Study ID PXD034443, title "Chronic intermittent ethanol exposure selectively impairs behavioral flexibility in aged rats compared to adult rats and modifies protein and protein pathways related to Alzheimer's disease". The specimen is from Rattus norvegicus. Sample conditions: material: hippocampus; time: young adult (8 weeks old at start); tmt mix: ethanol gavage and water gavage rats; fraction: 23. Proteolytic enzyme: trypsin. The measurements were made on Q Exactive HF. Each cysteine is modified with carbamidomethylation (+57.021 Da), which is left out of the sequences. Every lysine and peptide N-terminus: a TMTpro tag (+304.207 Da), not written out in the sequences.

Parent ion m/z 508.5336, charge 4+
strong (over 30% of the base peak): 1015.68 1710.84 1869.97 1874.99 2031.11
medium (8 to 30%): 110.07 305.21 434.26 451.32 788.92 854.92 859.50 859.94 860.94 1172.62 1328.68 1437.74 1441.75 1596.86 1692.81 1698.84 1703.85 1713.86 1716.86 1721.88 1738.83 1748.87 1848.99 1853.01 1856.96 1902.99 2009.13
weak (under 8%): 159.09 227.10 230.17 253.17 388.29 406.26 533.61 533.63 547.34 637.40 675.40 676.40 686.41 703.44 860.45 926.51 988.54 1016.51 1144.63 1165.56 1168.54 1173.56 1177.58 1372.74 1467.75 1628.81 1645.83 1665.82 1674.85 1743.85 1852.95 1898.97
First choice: not identified
Measured neutral mass: 2030.105 Da